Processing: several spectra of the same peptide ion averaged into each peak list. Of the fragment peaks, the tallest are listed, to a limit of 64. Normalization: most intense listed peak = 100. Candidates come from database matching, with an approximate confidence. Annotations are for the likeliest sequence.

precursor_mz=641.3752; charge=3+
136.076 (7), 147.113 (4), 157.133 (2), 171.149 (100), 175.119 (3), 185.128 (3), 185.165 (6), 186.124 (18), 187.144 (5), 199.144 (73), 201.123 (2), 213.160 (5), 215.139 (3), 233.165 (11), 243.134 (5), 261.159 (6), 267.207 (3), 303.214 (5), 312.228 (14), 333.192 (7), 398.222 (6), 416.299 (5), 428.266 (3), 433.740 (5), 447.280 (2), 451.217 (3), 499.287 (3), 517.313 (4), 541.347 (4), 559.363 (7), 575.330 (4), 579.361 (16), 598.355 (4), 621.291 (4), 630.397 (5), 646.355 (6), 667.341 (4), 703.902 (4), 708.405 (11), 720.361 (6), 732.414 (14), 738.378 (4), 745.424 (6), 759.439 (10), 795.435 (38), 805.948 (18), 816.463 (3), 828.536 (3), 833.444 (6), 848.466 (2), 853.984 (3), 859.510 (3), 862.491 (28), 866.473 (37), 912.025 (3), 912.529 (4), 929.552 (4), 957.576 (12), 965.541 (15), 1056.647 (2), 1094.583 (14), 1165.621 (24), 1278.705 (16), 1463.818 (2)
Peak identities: 147.113 y1, 303.214 y2, 416.299 y3, 579.361 y4, 708.405 y5, 795.435 y6, 398.222 y6^2+, 866.473 y7, 433.740 y7^2+, 965.541 y8, 1094.583 y9, 1165.621 y10, 1278.705 y11, 703.902 y12^2+, 1463.818 y13, 732.414 y13^2+, 805.948 y14^2+, 862.491 y15^2+, 575.330 y15^3+, 912.025 y16^2+, 199.144 b2, 312.228 b3, 828.536 b8, 957.576 b9, 1056.647 b10, 848.466 y7-H2O, 853.984 y15-NH3^2+, 171.149 a2, 157.133 internal-LA-CO, 185.128 internal-LA, 185.165 internal-VL-CO, 186.124 internal-GK, 213.160 internal-VL, 233.165 internal-LF-CO, 261.159 internal-LF, 333.192 internal-FGK, 136.076 imm(Y), 912.529 y16^2+ iso1
Best hit: VVLFGKLAEVASEYLRK - 0.99
Elemental formula: C90H148N22O24
Share of listed intensity explained: 83%
Bonds covered: 16 of 16
Taxon: Escherichia coli
Order not shown by the fragments: none

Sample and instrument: Taxonomy: Escherichia coli. Fragmentation = HCD.